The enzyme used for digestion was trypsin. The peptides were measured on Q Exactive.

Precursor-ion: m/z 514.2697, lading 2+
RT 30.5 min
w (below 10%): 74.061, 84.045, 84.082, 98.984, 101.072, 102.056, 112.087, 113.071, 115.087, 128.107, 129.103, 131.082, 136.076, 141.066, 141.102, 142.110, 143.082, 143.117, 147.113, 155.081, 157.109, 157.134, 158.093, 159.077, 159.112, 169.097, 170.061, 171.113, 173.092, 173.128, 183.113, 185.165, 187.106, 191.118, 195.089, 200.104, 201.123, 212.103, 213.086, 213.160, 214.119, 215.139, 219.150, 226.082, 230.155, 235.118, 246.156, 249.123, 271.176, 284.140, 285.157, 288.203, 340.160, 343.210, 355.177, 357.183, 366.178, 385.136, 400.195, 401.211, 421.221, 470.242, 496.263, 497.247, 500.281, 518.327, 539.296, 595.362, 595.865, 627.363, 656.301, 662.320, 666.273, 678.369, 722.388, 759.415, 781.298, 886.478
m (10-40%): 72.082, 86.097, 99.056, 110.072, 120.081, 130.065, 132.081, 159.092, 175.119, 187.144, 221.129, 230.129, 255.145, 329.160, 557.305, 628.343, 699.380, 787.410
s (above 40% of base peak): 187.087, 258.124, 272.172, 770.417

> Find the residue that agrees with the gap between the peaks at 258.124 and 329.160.
Gap: 71.036 | Match: alanine (A) | Residue mass: 71.037

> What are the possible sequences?
AWAAAGVEPR - 0.99

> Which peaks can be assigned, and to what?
{"272.172": "y2+", "770.417": "y8+", "258.124": "b2+", "230.129": "a2+", "699.380": "y7+", "72.082": "immonium V", "628.343": "y6+", "557.305": "y5+", "329.160": "b3+", "175.119": "y1+", "255.145": "y2-NH3+", "159.092": "immonium W", "84.045": "immonium E-H2O", "102.056": "immonium E", "115.087": "internal-AA-CO", "400.195": "b4+", "112.087": "immonium R-NH3", "143.082": "internal-AA", "539.296": "y5-H2O+", "500.281": "y4+", "158.093": "y1-NH3+", "214.119": "internal-AAA", "401.211": "y3+", "200.104": "internal-AAG", "470.242": "y9-NH3++", "157.109": "y1-H2O+"}

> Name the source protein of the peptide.
Probable acetyl-CoA acetyltransferase (FRAAL3973, Q0RIQ2), residues 276 to 285.

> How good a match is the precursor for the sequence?
Since the calculated m/z is 514.2696, the error works out to +0.2 ppm.

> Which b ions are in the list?
b2, b3 and b4.